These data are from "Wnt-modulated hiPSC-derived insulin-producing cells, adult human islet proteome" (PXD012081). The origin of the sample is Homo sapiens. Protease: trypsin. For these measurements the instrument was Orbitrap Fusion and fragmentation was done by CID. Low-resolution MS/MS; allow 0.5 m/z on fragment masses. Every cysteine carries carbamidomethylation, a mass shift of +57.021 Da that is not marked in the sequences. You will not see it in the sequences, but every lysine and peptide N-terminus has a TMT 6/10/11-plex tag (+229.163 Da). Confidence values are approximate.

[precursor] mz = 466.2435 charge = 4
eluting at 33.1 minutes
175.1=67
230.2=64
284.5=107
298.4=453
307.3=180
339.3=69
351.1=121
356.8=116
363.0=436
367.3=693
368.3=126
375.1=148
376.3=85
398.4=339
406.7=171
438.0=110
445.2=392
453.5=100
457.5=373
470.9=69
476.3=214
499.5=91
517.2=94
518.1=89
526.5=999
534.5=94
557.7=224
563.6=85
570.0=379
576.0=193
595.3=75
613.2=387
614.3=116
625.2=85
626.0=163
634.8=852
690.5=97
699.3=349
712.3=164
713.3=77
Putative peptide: HVEEAQQVVHWDR, probability 0.99
PTMs: only the fixed ones; Molecular formula: C79[13C]4H125N24[15N]O24; Intensity explained: 73%; Cleavages seen: 10 of 12; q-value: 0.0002; Neutral mass: 1860.945 Da; Residues whose order the peaks leave open: W11-D12
Annotation:
175.1=67 [y_1+]
230.2=64 [n/a]
284.5=107 [n/a]
298.4=453 [b_3++]
307.3=180 [y_4++]
339.3=69 [a_1+]
351.1=121 [n/a]
356.8=116 [y_5++ or y_8+++]
363.0=436 [b_4++]
367.3=693 [b_1+]
368.3=126 [b_1+ 13C]
375.1=148 [n/a]
376.3=85 [n/a]
398.4=339 [b_5++]
406.7=171 [n/a]
438.0=110 [n/a]
445.2=392 [n/a]
453.5=100 [n/a]
457.5=373 [n/a]
470.9=69 [n/a]
476.3=214 [y_3+]
499.5=91 [y_12+++]
517.2=94 [b_7-H2O++]
518.1=89 [n/a]
526.5=999 [b_7++]
534.5=94 [y_8++]
557.7=224 [n/a]
563.6=85 [b_12+++]
570.0=379 [y_9++]
576.0=193 [b_8++]
595.3=75 [n/a]
613.2=387 [y_4+]
614.3=116 [y_4+ 13C]
625.2=85 [n/a]
626.0=163 [n/a]
634.8=852 [y_10++]
690.5=97 [n/a]
699.3=349 [y_11++]
712.3=164 [y_5+]
713.3=77 [y_5+ 13C]